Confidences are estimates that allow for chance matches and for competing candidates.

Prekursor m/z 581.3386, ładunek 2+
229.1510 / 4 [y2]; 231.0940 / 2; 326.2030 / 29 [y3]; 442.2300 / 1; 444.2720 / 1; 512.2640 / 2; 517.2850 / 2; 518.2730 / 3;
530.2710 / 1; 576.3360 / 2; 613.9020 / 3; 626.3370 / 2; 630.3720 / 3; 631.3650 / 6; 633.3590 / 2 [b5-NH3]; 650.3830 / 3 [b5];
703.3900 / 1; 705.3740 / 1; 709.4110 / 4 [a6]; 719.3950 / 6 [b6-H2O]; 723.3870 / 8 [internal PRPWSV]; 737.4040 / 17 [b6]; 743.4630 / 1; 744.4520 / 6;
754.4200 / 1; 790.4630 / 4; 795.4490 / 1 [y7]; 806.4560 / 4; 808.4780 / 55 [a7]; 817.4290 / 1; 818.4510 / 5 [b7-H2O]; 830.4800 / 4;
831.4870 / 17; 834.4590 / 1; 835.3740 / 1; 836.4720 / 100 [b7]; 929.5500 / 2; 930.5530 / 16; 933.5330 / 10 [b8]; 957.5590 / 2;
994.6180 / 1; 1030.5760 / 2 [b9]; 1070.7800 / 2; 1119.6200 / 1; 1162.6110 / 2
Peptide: LPRPWSVPPL - 99%
Mods: none; Explained intensity: 71%; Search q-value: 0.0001; Protein match: 3'-5' exoribonuclease HELZ2 (HELZ2, Q9BYK8); Protein positions: 750-759; Taxon: Homo sapiens; Order not fixed by the main ion series: L1-R3, P4-W5
Probably co-isolated: TEVSLLRVGW (2+), giving b2 231.0940, y4 517.2850, b5 530.2710, y5 630.3720, y7 830.4800, y8 929.5500

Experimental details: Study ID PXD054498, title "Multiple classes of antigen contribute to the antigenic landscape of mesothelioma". Organism of origin: Homo sapiens. Experimental condition: material: pleural effusion cells; clinical group: epithelioid malignant pleural mesothelioma; extract: HLA class I peptides (W6/32 immunoprecipitation). Digestion enzyme: none used. The instrument was Bruker Daltonics timsTOF series.